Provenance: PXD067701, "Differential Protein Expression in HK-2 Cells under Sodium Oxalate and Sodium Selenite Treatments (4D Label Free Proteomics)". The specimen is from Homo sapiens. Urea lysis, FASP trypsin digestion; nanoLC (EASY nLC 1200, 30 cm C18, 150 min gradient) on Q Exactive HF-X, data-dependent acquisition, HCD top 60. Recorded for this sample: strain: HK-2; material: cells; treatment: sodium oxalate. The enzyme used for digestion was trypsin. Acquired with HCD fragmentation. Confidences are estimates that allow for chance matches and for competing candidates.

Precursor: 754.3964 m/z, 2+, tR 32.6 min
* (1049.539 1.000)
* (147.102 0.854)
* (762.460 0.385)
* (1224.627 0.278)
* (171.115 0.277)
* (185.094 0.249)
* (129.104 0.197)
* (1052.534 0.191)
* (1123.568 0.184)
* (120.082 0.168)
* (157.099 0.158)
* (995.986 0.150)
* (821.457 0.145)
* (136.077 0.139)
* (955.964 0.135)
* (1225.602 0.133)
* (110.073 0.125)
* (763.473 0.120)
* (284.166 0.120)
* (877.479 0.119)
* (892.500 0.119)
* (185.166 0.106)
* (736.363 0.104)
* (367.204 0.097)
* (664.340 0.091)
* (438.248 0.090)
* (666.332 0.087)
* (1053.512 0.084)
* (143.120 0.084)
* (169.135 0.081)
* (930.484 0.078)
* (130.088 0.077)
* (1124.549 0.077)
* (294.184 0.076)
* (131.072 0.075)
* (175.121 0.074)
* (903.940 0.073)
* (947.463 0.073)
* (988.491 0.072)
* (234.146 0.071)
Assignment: SPVTAC[Carbamidomethyl]AGQTLQFK (0.99)
PTMs: carbamidomethylation on C6 | Theoretical neutral mass: 1506.7501 Da | Precursor error: +18.7 ppm | Intensity explained: 30% | Backbone bonds with an ion: 7 of 13 | Order not fixed by the main ion series: S1-P2, G8-Q12, F13-K14
What each peak is: 294.184 -> y2+, 821.457 -> y7+, 892.500 -> y8+, 1052.534 -> y9+, 1123.568 -> y10+, 1224.627 -> y11+, 185.094 -> b2+, 284.166 -> b3+, 129.104 -> y1-H2O+, 130.088 -> y1-NH3+, 367.204 -> b4-H2O+, 157.099 -> a2+, 120.082 -> imm(F)